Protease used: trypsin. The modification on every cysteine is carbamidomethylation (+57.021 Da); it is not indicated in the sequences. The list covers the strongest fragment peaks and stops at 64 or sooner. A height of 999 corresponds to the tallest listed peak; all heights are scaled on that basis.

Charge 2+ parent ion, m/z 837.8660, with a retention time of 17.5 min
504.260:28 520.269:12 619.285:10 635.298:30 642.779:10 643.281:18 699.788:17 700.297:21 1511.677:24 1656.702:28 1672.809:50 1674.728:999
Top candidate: YLDKDYEEDEEVK
P(correct): 90%
Formula: C73H107N15O30; Theoretical neutral mass: 1673.7308 Da; Precursor mass error: -8.0 ppm; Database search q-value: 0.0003; Termini: one end was not made by the enzyme; Residues whose order the peaks leave open: Y1-L2, D3-K4, Y6-E8, E10-K13
Marked peaks: y4 = 504.260; y5 = 619.285; y11^2 = 699.788; b4 = 520.269; b5 = 635.298